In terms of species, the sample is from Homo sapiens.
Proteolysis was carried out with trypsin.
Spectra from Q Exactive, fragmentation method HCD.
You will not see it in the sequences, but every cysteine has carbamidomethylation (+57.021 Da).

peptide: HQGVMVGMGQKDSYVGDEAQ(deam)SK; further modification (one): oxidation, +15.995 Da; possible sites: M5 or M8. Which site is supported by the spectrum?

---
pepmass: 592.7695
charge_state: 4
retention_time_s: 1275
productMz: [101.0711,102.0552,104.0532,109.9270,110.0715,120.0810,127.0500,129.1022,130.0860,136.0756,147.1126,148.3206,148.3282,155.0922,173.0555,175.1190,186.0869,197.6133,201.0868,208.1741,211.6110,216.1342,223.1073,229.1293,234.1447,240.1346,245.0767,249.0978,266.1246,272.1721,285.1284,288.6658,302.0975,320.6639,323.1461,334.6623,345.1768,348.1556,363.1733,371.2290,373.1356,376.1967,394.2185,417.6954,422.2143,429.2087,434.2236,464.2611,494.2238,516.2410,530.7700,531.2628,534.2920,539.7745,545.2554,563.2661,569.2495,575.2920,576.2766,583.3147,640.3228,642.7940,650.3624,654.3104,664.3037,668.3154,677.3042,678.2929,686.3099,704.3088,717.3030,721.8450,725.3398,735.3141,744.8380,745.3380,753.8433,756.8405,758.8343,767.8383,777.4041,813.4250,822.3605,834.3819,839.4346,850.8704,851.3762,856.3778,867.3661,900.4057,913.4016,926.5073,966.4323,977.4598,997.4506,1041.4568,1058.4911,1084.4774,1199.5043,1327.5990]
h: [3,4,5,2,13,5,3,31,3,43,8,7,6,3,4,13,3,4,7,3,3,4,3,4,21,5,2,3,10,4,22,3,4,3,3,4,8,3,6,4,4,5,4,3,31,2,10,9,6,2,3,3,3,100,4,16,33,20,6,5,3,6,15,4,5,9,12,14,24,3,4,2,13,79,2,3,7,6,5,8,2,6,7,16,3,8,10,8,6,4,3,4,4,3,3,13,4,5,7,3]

Modification at M5 explains b5^2 at 285.1284, b5 at 569.2495 and b7 at 725.3398; modification at M8 does not. Modification site M5, peptide HQGVM(ox)VGMGQKDSYVGDEAQ(deam)SK.

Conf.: secure
Peaks accounted for:
Imm-Q: 101.0711
Imm-E: 102.0552
Imm-M: 104.0532
Imm-H: 110.0715
y1-H2O: 129.1022
y1-NH3: 130.0860
Imm-Y: 136.0756
y1: 147.1126
int(GD): 173.0555
int(QG): 186.0869
int(EA): 201.0868
b4^2: 211.6110
y2-H2O: 216.1342
y2: 234.1447
int(DE): 245.0767
b2-NH3: 249.0978
b2: 266.1246
b5^2: 285.1284
int(GDE): 302.0975
b3: 323.1461
b6^2: 334.6623
y3-H2O: 345.1768
b7^2: 363.1733
int(GDEA): 373.1356
a4: 394.2185
y8^2: 417.6954
b4: 422.2143
int(GQKD): 429.2087
y4: 434.2236
int(KDSY): 494.2238
b15^3: 545.2554
y5: 563.2661
b5: 569.2495
b11-H2O^2: 576.2766
a6: 640.3228
b12^2: 642.7940
y12^2: 664.3037
b6: 668.3154
b13-H2O^2: 677.3042
y6: 678.2929
b13^2: 686.3099
y7-H2O: 717.3030
b7: 725.3398
y7: 735.3141
y14^2: 756.8405
b14-H2O^2: 758.8343
b14^2: 767.8383
y15^2: 822.3605
y8: 834.3819
y16^2: 850.8704
y16^2 M+1: 851.3762
b8: 856.3778
y17^2: 900.4057
b9: 913.4016
b10-CH4SO: 977.4598
y9: 997.4506
b10: 1041.4568
y10: 1084.4774
y11: 1199.5043
y12: 1327.5990